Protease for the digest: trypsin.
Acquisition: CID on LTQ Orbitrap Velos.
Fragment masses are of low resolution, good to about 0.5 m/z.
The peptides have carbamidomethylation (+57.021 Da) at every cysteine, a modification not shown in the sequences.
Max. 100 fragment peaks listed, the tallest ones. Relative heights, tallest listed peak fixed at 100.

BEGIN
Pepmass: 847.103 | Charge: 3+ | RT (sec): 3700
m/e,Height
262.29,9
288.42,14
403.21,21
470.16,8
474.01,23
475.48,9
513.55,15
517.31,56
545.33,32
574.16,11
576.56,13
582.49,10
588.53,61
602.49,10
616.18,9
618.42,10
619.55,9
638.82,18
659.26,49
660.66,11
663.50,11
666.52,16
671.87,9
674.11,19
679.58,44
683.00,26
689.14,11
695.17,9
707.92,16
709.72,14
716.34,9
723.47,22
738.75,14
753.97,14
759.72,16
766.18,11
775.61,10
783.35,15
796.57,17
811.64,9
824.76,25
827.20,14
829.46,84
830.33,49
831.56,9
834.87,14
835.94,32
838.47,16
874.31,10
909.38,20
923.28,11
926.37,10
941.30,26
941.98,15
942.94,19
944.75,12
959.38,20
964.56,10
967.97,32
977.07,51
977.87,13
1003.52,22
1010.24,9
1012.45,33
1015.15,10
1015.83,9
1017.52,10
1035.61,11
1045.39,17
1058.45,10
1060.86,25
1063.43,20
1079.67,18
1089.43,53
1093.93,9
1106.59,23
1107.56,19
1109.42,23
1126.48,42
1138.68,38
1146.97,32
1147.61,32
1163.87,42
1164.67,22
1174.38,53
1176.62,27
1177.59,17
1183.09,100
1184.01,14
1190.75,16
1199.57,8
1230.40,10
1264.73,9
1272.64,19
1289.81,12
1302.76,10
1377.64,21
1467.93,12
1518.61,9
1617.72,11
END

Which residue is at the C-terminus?
Arginine [R].

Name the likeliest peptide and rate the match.
VFVGNTASTSVILSGFNWAANDIR
Match probability: 0.99

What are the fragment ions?
y2 = 288.42 | y3 or b4 = 403.21 | y4 or b5 = 517.31 | y10++ = 582.49 | y5 = 588.53 | b6 = 618.42 | y6 = 659.26 | b14++ = 689.14 | y17++ = 926.37 | b18++ = 941.30 | y8 = 959.38 | b10 = 964.56 | b20++ or y19++ = 1012.45 | b11 = 1063.43 | y9 = 1106.59 | y9 iso1 = 1107.56 | b22++ = 1126.48 | y22++ = 1146.97 | y10 = 1163.87 | y10 iso1 = 1164.67 | b23-H2O++ = 1174.38 | b12 = 1176.62 | b12 iso1 = 1177.59 | b23++ = 1183.09 | b13 = 1289.81